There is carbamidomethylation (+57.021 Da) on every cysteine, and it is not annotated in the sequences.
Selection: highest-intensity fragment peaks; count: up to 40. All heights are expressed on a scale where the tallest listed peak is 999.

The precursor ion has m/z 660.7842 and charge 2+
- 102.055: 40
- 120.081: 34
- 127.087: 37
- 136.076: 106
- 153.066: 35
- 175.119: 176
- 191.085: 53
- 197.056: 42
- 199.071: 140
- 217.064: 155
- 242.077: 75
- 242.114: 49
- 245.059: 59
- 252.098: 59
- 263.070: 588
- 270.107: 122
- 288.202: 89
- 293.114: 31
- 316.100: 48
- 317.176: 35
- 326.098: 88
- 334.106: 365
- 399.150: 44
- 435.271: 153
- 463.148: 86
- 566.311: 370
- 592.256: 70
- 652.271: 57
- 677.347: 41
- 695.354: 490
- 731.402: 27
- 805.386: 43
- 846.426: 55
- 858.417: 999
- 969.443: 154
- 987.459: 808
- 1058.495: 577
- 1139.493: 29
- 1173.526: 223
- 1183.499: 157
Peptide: M(ox)DAEYEMFLR, probability 99%
Modified residues: oxidation on M1; Chemical formula: C57H85N13O19S2; Calculated mass: 1319.5526 Da; Share of listed intensity explained: 85%; Order not fixed by the main ion series: none
Peaks accounted for: 102.06 immonium E, 120.08 immonium F, 136.08 immonium Y, 175.12 y1, 199.07 b2-CH4SO, 245.06 b2-H2O, 263.07 b2, 270.11 b3-CH4SO, 288.20 y2, 293.11 internal EY, 316.10 b3-H2O, 334.11 b3, 399.15 b4-CH4SO, 435.27 y3, 463.15 b4, 566.31 y4, 652.27 p-NH3++, 677.35 y5-H2O, 695.35 y5, 858.42 y6, 969.44 y7-H2O, 987.46 y7, 1058.50 y8, 1173.53 y9

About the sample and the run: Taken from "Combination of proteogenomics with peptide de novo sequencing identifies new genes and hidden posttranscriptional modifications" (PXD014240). The sample under study is from Sordaria macrospora. Sample details: strain: R19027 (wild type); genotype: wild type; genome: PRJNA391581; material: mycelium; time: 7 days; medium: BMM liquid medium; method: trypsin digestion, pH 8. Protease: trypsin.